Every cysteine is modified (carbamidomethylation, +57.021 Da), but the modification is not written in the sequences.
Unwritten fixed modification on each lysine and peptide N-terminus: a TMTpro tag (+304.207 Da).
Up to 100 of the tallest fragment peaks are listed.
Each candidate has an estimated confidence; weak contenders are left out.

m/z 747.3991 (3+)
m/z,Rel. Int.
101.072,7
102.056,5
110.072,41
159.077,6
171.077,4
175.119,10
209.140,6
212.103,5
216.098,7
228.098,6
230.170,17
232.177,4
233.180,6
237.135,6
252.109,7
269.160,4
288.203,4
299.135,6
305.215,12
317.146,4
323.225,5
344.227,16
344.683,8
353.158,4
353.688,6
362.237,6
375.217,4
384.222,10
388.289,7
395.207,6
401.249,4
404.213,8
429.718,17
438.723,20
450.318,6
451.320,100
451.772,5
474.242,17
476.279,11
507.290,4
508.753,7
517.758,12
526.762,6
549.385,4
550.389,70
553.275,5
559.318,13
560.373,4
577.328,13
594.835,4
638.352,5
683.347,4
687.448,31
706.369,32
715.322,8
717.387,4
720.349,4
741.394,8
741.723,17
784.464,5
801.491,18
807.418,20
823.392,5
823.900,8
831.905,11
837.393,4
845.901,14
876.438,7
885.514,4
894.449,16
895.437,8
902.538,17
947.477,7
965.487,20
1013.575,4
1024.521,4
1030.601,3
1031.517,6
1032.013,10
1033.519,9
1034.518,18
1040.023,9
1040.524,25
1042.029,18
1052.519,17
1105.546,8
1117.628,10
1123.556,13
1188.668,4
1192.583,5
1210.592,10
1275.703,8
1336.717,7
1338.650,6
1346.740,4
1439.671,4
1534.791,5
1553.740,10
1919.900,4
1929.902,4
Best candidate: GNTETSASASQTNHVK, 0.99
Modified residues: only the fixed ones
Calculated mass: 2239.1690 Da
Share of listed intensity explained: 67%
Bonds covered: 15 of 15
From protein: Cyclin-dependent kinase 13 (CDK13, Q14004)
Species: Homo sapiens
Measured neutral mass: 2239.175 Da
Residues the ladder does not order: none
Annotation:
immonium Q: 101.072
immonium E: 102.056
immonium H: 110.072
int SA: 159.077
int HV-CO: 209.140
int NT: 216.098
int HV: 237.135
int NH: 252.109
int SQT-H2O: 299.135
whole tag: 305.215
int SQT: 317.146
y3^2: 344.227
int TNH: 353.158
b1: 362.237
y4^2: 401.249
y1: 451.320
y5^2: 451.772
b2: 476.279
y6-NH3^2: 507.290
y2: 550.389
y7^2: 559.318
b3: 577.328
y8^2: 594.835
y9^2: 638.352
y3: 687.448
b4: 706.369
y11^2: 717.387
parent-H2O^3: 741.394
parent-NH3^3: 741.723
y4-NH3: 784.464
y4: 801.491
b5: 807.418
b14-NH3^2: 837.393
b14^2: 845.901
b6-H2O: 876.438
y5-NH3: 885.514
b6: 894.449
b15^2: 895.437
y5: 902.538
b7-H2O: 947.477
b7: 965.487
y6-NH3: 1013.575
a8: 1024.521
y6: 1030.601
b8-H2O: 1034.518
b8: 1052.519
b9-H2O: 1105.546
y7: 1117.628
b9: 1123.556
y8: 1188.668
b10-H2O: 1192.583
b10: 1210.592
y9: 1275.703
b11: 1338.650
y10: 1346.740
b13: 1553.740

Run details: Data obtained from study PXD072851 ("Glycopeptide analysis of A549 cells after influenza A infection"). The sample: organism: Homo sapiens; influenza A virus; strain: A549; material: cells; fraction: F13. The protease here was trypsin. MS2 fragmentation method: HCD.